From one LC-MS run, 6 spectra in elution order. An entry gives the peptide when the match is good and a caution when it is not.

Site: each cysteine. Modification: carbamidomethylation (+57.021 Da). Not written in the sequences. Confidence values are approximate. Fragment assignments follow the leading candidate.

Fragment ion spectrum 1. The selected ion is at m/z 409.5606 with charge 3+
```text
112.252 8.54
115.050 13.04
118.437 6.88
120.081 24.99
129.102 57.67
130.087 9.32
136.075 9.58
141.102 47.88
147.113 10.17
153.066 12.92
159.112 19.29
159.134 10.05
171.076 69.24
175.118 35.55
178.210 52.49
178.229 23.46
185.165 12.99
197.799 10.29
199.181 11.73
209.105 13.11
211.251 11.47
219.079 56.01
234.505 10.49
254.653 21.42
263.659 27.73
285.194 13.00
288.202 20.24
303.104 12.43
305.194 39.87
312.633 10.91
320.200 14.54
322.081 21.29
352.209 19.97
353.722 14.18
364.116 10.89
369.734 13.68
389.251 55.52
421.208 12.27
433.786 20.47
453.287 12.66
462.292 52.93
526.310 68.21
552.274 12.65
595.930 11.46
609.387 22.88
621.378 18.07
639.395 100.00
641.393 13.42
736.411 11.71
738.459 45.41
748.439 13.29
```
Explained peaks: 175.118 -> y1 +R, 288.202 -> y2 +I, 389.251 -> y3 +T, 526.310 -> y4 +H, 263.659 -> y4++, 639.395 -> y5 +L, 320.200 -> y5++, 738.459 -> y6 +V, 369.734 -> y6++, 254.653 -> y4-H2O++, 621.378 -> y5-H2O, 219.079 -> a2
Best match: DMK[GG]VLHTIR [99%]
Bonds covered: 6 of 8
From protein: WD repeat domain phosphoinositide-interacting protein 2 (WIPI2, Q9Y4P8)
Species: Homo sapiens
Measured neutral mass: 1225.660 Da
Order not shown by the fragments: D1-K3

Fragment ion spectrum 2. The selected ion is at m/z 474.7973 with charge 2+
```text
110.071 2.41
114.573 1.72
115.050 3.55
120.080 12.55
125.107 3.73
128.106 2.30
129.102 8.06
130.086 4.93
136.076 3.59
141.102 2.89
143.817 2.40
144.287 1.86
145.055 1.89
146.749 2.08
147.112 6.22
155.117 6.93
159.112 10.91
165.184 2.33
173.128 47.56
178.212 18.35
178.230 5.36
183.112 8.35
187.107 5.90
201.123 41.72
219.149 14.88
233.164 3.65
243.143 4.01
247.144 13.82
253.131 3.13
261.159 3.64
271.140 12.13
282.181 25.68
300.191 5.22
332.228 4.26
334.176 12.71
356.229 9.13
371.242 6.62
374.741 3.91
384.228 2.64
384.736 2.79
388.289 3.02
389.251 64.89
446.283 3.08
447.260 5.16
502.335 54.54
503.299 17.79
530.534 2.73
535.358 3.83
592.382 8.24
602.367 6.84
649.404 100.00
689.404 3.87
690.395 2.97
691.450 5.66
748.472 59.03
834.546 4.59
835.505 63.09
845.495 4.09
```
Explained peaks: 147.112 -> y1 +K, 389.251 -> y2 +K[GG], 502.335 -> y3 +L, 649.404 -> y4 +F, 748.472 -> y5 +V, 374.741 -> y5++, 835.505 -> y6 +S, 201.123 -> b2 +LS, 300.191 -> b3 +V, 447.260 -> b4 +F, 129.102 -> y1-H2O, 130.086 -> y1-NH3, 371.242 -> y2-H2O, 183.112 -> b2-H2O, 282.181 -> b3-H2O, 173.128 -> a2, 159.112 -> int(SV-CO), 187.107 -> int(SV), 219.149 -> int(VF-CO), 233.164 -> int(FL-CO), 247.144 -> int(VF), 261.159 -> int(FL), 334.176 -> int(SVF), 356.229 -> int(LK[GG]), 503.299 -> int(FLK[GG]), 602.367 -> int(VFLK[GG]), 120.080 -> immonium F
Best match: LSVFLK[GG]K [98%]
Bonds covered: 6 of 6
From protein: E3 ubiquitin-protein ligase RNF213 (RNF213, Q63HN8)
Species: Homo sapiens
Measured neutral mass: 947.580 Da
Order not shown by the fragments: none

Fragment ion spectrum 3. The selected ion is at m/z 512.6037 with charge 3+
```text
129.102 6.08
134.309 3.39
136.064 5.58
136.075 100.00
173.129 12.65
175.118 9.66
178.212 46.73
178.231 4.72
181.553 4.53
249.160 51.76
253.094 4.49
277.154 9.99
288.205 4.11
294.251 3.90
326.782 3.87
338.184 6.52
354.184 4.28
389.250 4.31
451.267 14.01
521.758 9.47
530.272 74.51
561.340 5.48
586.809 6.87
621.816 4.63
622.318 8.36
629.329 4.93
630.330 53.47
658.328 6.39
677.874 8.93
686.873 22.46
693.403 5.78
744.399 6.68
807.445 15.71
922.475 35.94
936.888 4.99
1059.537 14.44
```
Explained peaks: 175.118 -> y1 +R, 288.205 -> y2 +I, 451.267 -> y3 +Y, 693.403 -> y4 +K[GG], 807.445 -> y5 +N, 922.475 -> y6 +D, 1059.537 -> y7 +H, 530.272 -> y7++, 586.809 -> y8++ +L, 630.330 -> y9++ +S, 686.873 -> y10++ +L, 277.154 -> b2 +YL, 521.758 -> y7-NH3++, 621.816 -> y9-NH3++, 677.874 -> y10-H2O++, 249.160 -> a2, 253.094 -> int(HD), 338.184 -> int(SLH), 136.075 -> immonium Y
Best match: YLSLHDNK[GG]YIR [99%]
Bonds covered: 10 of 10
From protein: WD repeat-containing protein 82 (WDR82, Q6UXN9)
Species: Homo sapiens
Measured neutral mass: 1534.789 Da
Order not shown by the fragments: none

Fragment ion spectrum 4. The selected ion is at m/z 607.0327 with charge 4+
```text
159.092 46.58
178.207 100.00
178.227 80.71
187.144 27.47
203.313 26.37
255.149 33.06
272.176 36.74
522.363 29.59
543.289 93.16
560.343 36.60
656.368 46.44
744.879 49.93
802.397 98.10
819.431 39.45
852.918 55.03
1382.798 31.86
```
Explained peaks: 543.289 -> y5, 656.368 -> y6 +I, 819.431 -> y7 +Y, 802.397 -> y7-NH3, 272.176 -> a2, 159.092 -> immonium W
Best match: WLTK[GG]CADDSETANYISAHTK [60%]
Measured neutral mass: 2424.102 Da

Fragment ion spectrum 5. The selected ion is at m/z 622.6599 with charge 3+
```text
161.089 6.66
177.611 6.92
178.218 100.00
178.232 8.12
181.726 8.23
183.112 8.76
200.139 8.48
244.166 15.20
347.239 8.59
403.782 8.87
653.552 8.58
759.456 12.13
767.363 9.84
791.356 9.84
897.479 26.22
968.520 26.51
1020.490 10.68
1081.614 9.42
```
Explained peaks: 244.166 -> y2 +PK, 897.479 -> y6, 968.520 -> y7 +A, 1081.614 -> y8 +I, 767.363 -> b7-H2O, 200.139 -> a2
Best match: QVLEGEEIAYK[GG]FTPK [90%]
Bonds covered: 4 of 14
From protein: Lamin-B2 (LMNB2, Q03252)
Species: Homo sapiens
Measured neutral mass: 1864.958 Da
Order not shown by the fragments: Q1-E7, Y10-T13, P14-K15

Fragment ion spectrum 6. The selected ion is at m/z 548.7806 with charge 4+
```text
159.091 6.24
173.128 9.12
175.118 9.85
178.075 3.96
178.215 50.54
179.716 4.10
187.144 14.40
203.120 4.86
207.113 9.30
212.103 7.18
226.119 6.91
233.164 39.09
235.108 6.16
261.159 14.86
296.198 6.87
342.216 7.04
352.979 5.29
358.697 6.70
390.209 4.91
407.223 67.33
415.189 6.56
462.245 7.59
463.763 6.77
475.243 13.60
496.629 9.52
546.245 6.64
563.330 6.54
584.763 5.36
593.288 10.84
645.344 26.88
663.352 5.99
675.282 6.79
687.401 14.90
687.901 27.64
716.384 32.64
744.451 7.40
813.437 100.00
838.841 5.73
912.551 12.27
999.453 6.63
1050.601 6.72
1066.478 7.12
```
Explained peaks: 175.118 -> y1 +R, 475.243 -> y3 +YH, 645.344 -> y5 +GI, 716.384 -> y6 +A, 358.697 -> y6++, 813.437 -> y7 +P, 407.223 -> y7++, 463.763 -> y8++ +L, 261.159 -> b2 +IF, 1066.478 -> b8, 233.164 -> a2, 226.119 -> int(PAG)
Best match: IFMEK[GG]GDMVTLPAGIYHR [90%]
Bonds covered: 8 of 17
From protein: Acireductone dioxygenase (ADI1, Q9BV57)
Species: Homo sapiens
Measured neutral mass: 2191.093 Da
Order not shown by the fragments: I1-F2, M3-M8, V9-T10, G14-I15, Y16-H17

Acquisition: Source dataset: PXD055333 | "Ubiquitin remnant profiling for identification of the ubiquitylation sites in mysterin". Sample source (organism): Homo sapiens. The sample: strain: HEK293T; material: cells; genotype: mysterin ATPase mutant (K2426A/K2775A) overexpression; extract: K-ε-GG ubiquitin remnant peptide enrichment. Protein cleavage by trypsin. MS2 spectra: HCD, acquired on Orbitrap Fusion Lumos.